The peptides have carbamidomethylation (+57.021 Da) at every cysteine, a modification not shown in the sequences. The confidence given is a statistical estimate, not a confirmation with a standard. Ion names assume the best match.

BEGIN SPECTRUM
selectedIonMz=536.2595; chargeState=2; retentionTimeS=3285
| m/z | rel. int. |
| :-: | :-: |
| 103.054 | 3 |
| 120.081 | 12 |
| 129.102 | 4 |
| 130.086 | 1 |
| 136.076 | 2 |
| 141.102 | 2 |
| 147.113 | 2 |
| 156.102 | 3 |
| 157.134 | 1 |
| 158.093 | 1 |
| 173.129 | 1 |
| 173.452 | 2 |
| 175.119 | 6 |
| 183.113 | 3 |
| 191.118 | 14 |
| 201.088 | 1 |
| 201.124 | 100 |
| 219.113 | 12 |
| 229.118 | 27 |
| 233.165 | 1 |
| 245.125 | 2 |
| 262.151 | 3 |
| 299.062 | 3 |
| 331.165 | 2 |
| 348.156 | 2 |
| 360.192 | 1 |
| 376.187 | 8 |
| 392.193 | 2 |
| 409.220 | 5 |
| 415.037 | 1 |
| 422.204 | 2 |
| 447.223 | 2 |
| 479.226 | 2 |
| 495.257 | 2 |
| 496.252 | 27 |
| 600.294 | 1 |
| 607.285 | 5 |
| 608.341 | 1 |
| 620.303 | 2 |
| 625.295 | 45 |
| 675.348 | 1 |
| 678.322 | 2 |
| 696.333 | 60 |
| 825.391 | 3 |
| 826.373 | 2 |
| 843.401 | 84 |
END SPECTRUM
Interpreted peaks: 120.081 (imm. F), 158.093 (y1-NH3), 175.119 (y1), 191.118 (FA-CO internal), 201.088 (AE internal), 201.124 (a2), 219.113 (FA internal), 229.118 (b2), 245.125 (y2-NH3), 262.151 (y2), 348.156 (FAE internal), 376.187 (b3), 392.193 (y3-NH3), 409.220 (y3), 422.204 (y7 2+), 447.223 (b4), 479.226 (y4-NH3), 496.252 (y4), 607.285 (y5-H2O), 625.295 (y5), 678.322 (y6-H2O), 696.333 (y6), 825.391 (y7-H2O), 826.373 (y7-NH3), 843.401 (y7)
Match: DIFAESFSR
Certainty: 0.99
Precursor mass error: +1.1 ppm; Share of listed intensity explained: 91%; Bond coverage: 7 of 8; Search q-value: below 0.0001; Protein match: Phosphoribosylformylglycinamidine synthase subunit PurL (purL, A0AA86AMW5); Location: 664-672; Species: Sulfurospirillum multivorans

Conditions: The study's record names Sulfurospirillum multivorans and Sulfurospirillum cavolei NBRC 109482. Recorded for this sample: material: cells; extract: crude extract, short SDS gel cleanup. Enzymatic digestion was performed using trypsin. Data were collected with HCD fragmentation on Orbitrap Fusion.